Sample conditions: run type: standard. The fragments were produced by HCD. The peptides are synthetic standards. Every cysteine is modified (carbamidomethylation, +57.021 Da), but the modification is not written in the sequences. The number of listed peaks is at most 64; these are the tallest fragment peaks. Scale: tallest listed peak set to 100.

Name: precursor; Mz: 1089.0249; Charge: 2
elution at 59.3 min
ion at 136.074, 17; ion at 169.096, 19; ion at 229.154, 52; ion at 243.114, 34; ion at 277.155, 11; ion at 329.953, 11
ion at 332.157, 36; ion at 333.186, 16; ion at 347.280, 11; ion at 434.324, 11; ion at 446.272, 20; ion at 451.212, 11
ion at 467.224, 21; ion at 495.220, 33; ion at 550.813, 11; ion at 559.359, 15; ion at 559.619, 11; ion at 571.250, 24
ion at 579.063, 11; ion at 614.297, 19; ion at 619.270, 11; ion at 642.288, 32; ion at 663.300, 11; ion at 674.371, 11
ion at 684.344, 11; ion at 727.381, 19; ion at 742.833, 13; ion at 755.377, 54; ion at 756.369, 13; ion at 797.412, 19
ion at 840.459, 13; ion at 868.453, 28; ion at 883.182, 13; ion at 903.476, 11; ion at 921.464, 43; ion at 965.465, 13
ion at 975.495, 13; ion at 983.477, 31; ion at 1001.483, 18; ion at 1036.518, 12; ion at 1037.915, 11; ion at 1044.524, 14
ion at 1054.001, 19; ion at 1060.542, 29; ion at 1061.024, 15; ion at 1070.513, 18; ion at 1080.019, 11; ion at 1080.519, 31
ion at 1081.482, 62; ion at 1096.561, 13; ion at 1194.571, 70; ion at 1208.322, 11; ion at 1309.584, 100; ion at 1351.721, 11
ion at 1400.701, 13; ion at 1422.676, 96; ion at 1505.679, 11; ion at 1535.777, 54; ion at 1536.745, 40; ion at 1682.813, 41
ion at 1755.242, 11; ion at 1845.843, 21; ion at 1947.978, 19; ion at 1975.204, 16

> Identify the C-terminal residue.
Residue: alanine (A).

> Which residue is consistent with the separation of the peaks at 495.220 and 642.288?
The match is phenylalanine (F): gap 147.068, residue mass 147.068.

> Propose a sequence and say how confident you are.
APYYFLLDLCCSDILRSA, 0.99

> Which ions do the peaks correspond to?
333.186 (y3), 446.272 (y4), 559.359 (y5), 674.371 (y6), 921.464 (y8), 1081.482 (y9), 1194.571 (y10), 1309.584 (y11), 1422.676 (y12), 1535.777 (y13), 1682.813 (y14), 1845.843 (y15), 169.096 (b2), 332.157 (b3), 495.220 (b4), 642.288 (b5), 755.377 (b6), 868.453 (b7), 983.477 (b8), 1096.561 (b9), 965.465 (b8-H2O), 467.224 (a4), 614.297 (a5), 727.381 (a6), 840.459 (a7), 1080.019 (p-H2O++), 1080.519 (p-NH3++), 571.250 (internal-PYYF), 136.074 (Y immonium)